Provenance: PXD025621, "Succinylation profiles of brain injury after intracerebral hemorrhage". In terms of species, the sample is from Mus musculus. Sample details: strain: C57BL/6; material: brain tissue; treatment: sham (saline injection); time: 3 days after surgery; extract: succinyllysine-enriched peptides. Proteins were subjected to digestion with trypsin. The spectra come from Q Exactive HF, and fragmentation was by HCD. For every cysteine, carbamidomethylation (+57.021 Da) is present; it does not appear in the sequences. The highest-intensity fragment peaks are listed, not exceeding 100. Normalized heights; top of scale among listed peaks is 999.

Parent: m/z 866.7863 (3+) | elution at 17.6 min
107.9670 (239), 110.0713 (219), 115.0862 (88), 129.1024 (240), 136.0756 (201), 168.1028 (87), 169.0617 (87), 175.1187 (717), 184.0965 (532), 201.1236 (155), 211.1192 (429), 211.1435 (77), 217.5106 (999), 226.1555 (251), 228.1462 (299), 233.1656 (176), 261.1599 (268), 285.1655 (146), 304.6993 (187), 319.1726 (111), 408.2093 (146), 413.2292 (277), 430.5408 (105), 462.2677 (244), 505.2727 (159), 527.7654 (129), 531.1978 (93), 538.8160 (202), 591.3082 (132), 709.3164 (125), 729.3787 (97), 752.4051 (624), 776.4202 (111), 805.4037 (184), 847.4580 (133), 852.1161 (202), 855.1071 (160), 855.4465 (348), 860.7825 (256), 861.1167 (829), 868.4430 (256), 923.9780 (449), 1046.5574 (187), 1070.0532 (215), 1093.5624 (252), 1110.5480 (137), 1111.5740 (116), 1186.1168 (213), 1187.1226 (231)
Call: ARGQPLEPKVYTMGPPREELSSR - 0.90
Modified residues: none | Formula: C112H184N34O35S | Precursor error: -0.5 ppm | Share of listed intensity explained: 49% | Bonds covered: 8 of 22 | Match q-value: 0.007 | Neutral mass: 2597.337 Da | Stretches of unproven order: A1-R2, P5-E7, P8-V10, Y11-E18, L20-S22
Annotation:
| m/z | ion |
|---|---|
| 136.08 | Y immonium |
| 175.12 | y(1) |
| 201.12 | LS internal |
| 211.12 | b(2)-NH3 |
| 211.14 | PL internal |
| 226.16 | PK internal |
| 228.15 | b(2) |
| 285.17 | b(3) |
| 413.23 | b(4) |
| 462.27 | y(4) |
| 538.82 | b(10) 2+ |
| 591.31 | y(5) |
| 752.41 | b(7) |
| 860.78 | p-H2O 3+ |
| 861.12 | p-NH3 3+ |
| 923.98 | y(16) 2+ |
| 1093.56 | y(19) 2+ |
| 1110.55 | y(10)-NH3 |
| 1186.12 | y(21) 2+ |